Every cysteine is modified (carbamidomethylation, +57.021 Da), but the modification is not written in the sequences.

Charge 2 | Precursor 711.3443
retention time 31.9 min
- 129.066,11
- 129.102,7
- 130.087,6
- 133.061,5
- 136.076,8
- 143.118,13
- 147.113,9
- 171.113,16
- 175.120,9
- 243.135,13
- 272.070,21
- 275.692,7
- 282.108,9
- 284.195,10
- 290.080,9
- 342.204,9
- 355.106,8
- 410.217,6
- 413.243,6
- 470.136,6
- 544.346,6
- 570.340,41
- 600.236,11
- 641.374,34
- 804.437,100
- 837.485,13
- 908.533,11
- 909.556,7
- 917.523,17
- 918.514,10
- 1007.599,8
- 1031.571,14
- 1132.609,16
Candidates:
1. ECTNIYAPLANR: 99%
Mods: only the fixed ones
Elemental formula: C60H96N18O20S
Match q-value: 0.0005
Taxon: Escherichia coli
Order taken from the database: E1-C2, P8-N11
Ion assignments: imm Y = 136.076 | y1 = 175.120 | b2-18 = 272.070 | b2 = 290.080 | y5 = 570.340 | b5-18 = 600.236 | y6 = 641.374 | y7 = 804.437 | y8 = 917.523 | y9 = 1031.571 | y10 = 1132.609
Probably co-isolated: AVLEVAGVHNVLAK (2+), giving y1 = 147.113 | b2 = 171.113 | b3 = 284.195 | b4 = 413.243 | y5 = 544.346 | y9 = 908.533 | y10 = 1007.599

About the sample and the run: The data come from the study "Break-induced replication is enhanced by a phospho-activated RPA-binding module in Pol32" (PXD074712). Species in the dataset: Escherichia coli and Saccharomyces cerevisiae. Recorded for this sample: material: recombinant Trx-Pol32 RBM (aa 248-264) fusion protein expressed in E. coli; treatment: in vitro kinase reaction with TAP-tagged Cka2. The protease here was trypsin. Fragmentation: HCD; instrument: Orbitrap Exploris 480.